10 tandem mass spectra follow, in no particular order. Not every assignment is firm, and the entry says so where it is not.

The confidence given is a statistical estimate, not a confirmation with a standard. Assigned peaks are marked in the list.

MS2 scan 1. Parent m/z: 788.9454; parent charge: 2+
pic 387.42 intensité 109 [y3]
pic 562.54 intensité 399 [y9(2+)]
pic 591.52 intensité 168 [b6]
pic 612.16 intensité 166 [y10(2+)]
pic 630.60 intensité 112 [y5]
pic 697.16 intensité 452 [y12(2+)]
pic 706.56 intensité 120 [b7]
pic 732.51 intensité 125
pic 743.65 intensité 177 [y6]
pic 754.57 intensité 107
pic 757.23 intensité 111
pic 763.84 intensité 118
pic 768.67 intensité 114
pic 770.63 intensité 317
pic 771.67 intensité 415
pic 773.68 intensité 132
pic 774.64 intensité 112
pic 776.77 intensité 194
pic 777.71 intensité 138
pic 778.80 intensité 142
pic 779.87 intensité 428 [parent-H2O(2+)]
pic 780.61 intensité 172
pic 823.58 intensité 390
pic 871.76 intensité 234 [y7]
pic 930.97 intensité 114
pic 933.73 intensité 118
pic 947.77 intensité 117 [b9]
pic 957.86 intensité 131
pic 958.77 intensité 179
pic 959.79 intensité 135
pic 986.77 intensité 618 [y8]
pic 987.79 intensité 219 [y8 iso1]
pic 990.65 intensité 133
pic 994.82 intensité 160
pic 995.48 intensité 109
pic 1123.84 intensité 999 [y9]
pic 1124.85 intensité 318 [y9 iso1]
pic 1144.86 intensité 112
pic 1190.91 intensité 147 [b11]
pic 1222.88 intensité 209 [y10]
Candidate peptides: {"LAGLVHDQLQDLVR": "almost certain"}
Observed mass: 1575.876 Da

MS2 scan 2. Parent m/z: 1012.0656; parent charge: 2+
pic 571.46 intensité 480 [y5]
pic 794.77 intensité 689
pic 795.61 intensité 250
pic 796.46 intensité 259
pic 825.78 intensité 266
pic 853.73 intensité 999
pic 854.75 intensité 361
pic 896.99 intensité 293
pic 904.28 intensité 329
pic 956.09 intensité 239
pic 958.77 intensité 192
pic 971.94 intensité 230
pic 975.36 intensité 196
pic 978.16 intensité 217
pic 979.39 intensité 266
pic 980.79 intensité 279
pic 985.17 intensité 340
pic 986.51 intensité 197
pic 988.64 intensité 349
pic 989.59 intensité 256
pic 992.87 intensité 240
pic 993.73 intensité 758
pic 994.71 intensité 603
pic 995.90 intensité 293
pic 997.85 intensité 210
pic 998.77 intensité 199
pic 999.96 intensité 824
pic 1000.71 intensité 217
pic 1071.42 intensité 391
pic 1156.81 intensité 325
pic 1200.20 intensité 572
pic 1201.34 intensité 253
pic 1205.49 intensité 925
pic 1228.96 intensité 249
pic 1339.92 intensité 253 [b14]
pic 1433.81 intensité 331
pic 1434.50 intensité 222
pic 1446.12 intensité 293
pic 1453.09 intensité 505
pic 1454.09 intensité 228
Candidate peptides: {"TLLHSSGVVSSSAIIPGEIR": "about even"}
Observed mass: 2022.117 Da

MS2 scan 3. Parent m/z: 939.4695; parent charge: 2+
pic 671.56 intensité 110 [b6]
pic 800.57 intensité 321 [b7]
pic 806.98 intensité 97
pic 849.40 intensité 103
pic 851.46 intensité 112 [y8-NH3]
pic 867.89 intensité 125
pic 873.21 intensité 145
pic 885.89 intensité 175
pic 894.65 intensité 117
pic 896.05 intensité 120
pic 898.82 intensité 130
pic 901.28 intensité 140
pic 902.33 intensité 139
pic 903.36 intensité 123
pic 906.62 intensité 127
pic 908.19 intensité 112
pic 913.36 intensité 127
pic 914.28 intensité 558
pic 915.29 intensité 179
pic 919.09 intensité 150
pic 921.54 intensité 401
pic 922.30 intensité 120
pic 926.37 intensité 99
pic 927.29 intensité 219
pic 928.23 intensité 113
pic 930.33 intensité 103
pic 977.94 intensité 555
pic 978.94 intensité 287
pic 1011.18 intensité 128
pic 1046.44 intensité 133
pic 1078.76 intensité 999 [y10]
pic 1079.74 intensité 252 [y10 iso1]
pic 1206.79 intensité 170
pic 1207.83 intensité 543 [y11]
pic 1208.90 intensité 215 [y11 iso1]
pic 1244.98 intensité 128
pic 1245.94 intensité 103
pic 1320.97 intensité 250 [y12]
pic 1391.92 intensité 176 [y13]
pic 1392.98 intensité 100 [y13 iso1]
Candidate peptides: {"EMLLALEPIEYADGSAR": "highly likely"}
Observed mass: 1876.924 Da

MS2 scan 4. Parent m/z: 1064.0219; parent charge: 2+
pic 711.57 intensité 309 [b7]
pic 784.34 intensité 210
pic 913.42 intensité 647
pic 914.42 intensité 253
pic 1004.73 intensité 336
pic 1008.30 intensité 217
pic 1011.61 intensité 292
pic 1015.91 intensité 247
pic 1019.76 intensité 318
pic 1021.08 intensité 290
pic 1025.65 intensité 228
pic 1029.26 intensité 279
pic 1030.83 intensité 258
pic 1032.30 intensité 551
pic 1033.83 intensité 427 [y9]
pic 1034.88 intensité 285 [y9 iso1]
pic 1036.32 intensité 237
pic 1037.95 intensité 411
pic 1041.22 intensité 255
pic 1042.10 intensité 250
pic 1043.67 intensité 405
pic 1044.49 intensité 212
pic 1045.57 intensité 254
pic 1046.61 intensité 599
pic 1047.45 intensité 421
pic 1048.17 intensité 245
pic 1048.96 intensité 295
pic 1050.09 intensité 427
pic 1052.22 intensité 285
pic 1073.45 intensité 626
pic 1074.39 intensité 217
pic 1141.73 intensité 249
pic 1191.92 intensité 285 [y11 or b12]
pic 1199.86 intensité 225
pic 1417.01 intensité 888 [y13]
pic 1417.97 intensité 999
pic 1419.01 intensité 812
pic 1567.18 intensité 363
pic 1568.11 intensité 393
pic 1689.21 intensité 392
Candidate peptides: {"APGQLMLPQGTPMADYSPPR": "about even"}
Observed mass: 2126.029 Da

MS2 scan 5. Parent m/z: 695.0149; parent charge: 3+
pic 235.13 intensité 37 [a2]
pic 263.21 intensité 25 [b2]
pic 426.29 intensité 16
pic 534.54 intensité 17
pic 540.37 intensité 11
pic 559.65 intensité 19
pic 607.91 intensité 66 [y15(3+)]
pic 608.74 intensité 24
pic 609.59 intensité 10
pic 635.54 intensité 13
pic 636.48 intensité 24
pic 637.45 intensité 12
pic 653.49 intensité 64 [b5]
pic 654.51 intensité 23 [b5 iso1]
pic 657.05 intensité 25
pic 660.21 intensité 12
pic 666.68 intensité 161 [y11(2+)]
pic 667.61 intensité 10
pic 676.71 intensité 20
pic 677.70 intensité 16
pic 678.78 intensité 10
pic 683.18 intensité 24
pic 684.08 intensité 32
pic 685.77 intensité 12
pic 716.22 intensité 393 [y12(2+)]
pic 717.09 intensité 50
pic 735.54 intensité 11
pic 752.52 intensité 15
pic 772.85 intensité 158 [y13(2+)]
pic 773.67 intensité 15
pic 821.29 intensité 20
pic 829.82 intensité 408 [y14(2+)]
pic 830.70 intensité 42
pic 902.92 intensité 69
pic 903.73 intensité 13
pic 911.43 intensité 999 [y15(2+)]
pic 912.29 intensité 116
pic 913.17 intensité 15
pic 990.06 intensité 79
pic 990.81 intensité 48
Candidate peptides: {"DFYNLVDVYLDAVFHPR": "highly likely"}
Observed mass: 2082.023 Da

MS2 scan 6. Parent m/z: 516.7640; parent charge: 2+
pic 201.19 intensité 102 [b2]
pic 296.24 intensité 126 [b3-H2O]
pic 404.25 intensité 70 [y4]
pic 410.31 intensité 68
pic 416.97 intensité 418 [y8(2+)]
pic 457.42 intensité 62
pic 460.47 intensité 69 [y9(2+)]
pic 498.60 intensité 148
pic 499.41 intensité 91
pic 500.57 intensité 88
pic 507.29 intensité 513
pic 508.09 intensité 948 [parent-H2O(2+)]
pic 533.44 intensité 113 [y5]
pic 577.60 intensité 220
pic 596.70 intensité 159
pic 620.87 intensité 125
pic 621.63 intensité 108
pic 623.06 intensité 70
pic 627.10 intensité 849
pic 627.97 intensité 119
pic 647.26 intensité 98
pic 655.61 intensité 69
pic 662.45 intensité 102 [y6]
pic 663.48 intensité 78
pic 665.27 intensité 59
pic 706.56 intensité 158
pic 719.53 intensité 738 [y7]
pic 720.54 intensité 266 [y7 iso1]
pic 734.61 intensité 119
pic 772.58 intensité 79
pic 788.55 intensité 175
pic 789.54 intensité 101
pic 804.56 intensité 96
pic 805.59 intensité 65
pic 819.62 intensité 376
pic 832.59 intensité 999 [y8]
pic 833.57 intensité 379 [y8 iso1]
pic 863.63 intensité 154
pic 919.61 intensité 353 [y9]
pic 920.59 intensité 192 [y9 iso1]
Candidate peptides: {"ISLGEEGAEK": "almost certain"}
Observed mass: 1031.513 Da

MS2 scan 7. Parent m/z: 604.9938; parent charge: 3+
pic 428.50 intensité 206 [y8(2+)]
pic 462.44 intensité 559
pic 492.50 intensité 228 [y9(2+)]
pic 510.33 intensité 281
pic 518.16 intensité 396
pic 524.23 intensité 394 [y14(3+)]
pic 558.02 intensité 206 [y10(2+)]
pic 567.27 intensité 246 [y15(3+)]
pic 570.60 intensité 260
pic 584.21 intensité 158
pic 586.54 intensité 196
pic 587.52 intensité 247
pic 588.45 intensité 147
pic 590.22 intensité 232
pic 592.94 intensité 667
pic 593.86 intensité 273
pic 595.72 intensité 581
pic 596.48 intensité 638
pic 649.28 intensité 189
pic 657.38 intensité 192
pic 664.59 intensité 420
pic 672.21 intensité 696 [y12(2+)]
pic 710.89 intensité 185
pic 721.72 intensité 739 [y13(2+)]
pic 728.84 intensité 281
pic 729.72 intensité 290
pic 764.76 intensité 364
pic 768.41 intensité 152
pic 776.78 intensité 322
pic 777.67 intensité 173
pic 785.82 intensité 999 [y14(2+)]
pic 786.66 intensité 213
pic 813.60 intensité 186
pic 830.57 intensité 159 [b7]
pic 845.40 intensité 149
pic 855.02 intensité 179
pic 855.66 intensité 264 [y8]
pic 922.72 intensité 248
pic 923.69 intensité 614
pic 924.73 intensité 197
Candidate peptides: {"NEQVDLMKPGVTVNLR": "highly likely"}
Observed mass: 1811.960 Da

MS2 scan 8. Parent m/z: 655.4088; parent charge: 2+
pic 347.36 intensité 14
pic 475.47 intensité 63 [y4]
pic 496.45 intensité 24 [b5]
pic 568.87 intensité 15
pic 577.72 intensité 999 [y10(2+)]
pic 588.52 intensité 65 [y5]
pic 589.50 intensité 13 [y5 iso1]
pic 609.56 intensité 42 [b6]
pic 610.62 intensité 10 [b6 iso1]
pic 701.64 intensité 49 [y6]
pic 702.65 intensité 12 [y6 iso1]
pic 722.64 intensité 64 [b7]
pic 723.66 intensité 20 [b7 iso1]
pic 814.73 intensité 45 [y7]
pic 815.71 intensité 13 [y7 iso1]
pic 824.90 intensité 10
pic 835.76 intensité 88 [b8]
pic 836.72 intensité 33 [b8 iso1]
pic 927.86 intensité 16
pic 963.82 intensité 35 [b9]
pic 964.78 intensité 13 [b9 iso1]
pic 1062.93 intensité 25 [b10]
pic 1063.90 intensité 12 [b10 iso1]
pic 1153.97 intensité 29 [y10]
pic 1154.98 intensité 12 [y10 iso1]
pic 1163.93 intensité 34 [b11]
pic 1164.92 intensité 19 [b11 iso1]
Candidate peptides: {"GVPELLLIQVTK": "almost certain"}
Observed mass: 1308.803 Da

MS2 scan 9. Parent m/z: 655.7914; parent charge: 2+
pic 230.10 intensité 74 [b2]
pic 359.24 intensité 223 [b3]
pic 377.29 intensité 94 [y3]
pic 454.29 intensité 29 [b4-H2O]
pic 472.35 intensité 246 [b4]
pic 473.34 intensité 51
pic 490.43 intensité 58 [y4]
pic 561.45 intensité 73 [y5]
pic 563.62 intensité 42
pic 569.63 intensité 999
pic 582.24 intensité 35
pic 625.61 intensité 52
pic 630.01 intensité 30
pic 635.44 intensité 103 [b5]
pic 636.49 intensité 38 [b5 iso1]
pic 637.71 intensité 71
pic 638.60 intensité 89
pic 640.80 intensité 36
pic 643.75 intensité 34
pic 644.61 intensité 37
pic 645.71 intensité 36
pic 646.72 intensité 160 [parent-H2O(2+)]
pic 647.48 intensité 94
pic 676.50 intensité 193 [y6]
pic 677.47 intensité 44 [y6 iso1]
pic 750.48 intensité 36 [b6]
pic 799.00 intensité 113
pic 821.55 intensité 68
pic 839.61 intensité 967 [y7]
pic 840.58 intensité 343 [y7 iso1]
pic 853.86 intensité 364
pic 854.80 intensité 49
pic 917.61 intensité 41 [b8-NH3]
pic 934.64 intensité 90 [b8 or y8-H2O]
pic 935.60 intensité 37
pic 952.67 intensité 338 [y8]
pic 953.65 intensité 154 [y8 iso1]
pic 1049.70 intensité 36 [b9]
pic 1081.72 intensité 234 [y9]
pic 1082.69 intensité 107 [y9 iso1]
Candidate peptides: {"NDEIYDAIDDK": "almost certain"}
Observed mass: 1309.568 Da

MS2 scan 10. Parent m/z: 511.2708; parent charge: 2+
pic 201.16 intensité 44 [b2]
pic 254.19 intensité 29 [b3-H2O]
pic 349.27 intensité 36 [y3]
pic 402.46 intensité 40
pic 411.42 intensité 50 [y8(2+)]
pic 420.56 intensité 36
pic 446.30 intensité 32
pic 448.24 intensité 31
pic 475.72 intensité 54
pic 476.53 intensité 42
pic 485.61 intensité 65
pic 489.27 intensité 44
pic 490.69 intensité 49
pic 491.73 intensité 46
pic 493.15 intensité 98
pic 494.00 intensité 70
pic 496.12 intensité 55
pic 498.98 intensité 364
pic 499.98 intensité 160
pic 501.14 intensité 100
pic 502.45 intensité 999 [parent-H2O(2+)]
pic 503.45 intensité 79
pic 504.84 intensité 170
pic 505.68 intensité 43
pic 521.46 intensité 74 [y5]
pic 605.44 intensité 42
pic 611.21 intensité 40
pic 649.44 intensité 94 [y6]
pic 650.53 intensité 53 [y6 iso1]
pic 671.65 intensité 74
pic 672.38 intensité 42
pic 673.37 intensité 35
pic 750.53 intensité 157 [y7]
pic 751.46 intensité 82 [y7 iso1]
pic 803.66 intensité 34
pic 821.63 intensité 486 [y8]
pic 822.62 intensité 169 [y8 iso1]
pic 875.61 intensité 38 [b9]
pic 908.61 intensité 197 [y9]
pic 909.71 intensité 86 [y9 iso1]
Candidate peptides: {"ISATQTAAMK": "almost certain"}
Observed mass: 1020.527 Da

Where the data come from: The specimen is from Selaginella moellendorffii. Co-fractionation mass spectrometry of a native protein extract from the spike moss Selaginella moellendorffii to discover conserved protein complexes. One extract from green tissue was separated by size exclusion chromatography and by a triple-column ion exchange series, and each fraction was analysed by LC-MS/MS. Proteins were cut into peptides with trypsin. Run on Orbitrap Fusion Lumos. Expect fragment mass errors of up to 0.5 m/z.